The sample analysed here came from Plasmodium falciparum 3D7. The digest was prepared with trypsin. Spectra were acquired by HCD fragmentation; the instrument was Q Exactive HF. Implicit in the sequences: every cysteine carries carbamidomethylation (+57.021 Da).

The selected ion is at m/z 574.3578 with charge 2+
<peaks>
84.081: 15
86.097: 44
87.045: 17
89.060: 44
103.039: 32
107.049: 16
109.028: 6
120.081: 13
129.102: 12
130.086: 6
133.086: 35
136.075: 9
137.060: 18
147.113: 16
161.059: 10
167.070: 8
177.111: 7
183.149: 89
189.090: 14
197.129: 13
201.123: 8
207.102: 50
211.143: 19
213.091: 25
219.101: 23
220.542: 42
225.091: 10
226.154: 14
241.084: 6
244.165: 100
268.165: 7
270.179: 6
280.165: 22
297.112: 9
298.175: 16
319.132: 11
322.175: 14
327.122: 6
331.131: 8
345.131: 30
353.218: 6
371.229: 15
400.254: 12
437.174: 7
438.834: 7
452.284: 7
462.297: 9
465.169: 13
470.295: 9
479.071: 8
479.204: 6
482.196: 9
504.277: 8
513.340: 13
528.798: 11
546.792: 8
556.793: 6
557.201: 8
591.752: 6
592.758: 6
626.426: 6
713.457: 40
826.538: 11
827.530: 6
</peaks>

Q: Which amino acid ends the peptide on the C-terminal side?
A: The residue is lysine (K).

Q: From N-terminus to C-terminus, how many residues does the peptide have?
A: 11 amino acid residues.

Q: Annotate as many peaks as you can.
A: 147.113 is y(1) +K, 244.165 is y(2) +P, 400.254 is y(4) +GV, 513.340 is y(5) +I, 626.426 is y(6) +I, 713.457 is y(7) +S, 826.538 is y(8) +I, 462.297 is y(9)^2 +P, 322.175 is b(3) +[-17.0265]-QIP, 129.102 is y(1)-H2O, 130.086 is y(1)-NH3, 226.154 is y(2)-H2O, 504.277 is b(5)-H2O, 197.129 is a(2), 270.179 is IGV internal, 280.165 is PIS-H2O internal, 298.175 is PIS internal, 371.229 is SIIG internal, 84.081 is Imm-K-NH3, 86.097 is Imm-L/I

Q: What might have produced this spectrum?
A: [-17.0265]-QIPISIIGVPK
Reliability: confident, 99%

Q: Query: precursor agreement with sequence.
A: Theoretical m/z = 574.3579, thus error = -0.2 ppm.

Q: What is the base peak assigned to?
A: The peak at m/z 244.165 belongs to y(2), i.e. the last 2 residues (PK), charge 1+.

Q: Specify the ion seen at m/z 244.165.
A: It is y(2) at m/z 244.165: the last 2 residues (PK), charge 1+.

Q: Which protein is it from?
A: Probable ATP-dependent 6-phosphofructokinase (PF3D7_0915400, Q8I2Z8), residues 300 to 310.